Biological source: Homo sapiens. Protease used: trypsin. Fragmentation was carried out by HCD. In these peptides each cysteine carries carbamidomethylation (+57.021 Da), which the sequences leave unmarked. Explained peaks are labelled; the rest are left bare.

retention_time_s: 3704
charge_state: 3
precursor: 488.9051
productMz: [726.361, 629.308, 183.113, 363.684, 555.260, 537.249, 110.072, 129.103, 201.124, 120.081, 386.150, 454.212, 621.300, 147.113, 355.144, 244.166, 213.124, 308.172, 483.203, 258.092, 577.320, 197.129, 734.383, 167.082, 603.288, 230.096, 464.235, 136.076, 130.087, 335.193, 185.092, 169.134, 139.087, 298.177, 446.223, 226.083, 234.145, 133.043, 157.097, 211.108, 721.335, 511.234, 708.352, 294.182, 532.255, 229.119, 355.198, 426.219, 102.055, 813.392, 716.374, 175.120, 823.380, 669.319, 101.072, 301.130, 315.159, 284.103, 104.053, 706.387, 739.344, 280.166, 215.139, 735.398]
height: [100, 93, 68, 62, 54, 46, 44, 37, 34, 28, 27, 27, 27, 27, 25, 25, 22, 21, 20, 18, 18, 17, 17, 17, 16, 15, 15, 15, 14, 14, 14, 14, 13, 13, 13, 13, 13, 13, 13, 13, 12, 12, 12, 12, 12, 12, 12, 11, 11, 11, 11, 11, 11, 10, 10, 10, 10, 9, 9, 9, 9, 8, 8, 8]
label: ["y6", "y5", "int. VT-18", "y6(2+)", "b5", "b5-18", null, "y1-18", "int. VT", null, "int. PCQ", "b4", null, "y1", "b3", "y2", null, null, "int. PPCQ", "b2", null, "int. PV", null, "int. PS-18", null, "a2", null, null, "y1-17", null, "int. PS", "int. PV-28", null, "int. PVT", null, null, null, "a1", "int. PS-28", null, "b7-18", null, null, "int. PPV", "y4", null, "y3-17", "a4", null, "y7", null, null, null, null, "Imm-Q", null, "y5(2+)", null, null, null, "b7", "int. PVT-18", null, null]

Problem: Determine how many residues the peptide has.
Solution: Peptide length = 13 residues.

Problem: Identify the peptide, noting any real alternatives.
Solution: CPPVTPSPPCQPK
Probability correct: 98%

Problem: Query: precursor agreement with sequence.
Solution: Theoretical m/z 488.9040; mass error +2.3 ppm.

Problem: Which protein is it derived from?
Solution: Small proline-rich protein 2F (SPRR2F, Q96RM1), residues 54 to 66; the same sequence is also encoded elsewhere (other genes: 1).